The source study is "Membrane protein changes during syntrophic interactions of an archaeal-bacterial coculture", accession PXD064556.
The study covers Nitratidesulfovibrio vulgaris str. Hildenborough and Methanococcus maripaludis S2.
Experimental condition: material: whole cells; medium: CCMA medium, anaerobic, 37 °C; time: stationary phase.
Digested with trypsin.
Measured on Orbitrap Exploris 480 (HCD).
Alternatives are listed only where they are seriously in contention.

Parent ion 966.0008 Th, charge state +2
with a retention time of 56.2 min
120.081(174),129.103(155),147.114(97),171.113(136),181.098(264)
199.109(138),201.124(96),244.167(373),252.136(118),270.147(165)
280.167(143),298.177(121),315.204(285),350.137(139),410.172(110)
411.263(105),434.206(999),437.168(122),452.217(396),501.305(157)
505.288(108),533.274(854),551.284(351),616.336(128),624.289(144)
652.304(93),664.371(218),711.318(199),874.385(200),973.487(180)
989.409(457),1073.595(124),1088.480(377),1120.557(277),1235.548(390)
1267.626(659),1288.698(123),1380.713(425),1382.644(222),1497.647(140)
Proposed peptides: {"[Gln->pyro-Glu]-QAAPTVIFFDEIDSVAPK": 0.99}
Modifications: cyclisation to pyroglutamate on the N-terminus
Formula: C90H135N19O28
Calculated mass: 1929.9724 Da
Intensity explained: 69%
Cleavages seen: 10 of 17
Protein's organism: Methanococcus maripaludis
Measured neutral mass: 1929.987 Da
Order taken from the database: Q1-T5, D10-I12, S14-V15
Interpreted peaks: 434.206 b5-H2O; 533.274 b6-H2O; 1267.626 y11; 1380.713 y12; 452.217 b5; 244.167 y2; 551.284 b6; 315.204 y3; 1120.557 y10; 181.098 int. PT-H2O; 664.371 b7; 973.487 y9; 120.081 F immonium; 270.147 int. APT; 501.305 y5; 129.103 y1-H2O; 199.109 int. PT; 171.113 int. VA; 616.336 y6; 298.177 y3-NH3; 252.136 int. APT-H2O; 410.172 int. FFD; 411.263 int. PTVI; 147.114 y1
Probable co-eluting peptide: ISSFDFFVDYSGSMAMK (2+), giving 201.124 b2; 624.289 y6; 711.318 y7; 874.385 y8; 989.409 y9; 1088.480 y10; 1235.548 y11; 1497.647 y13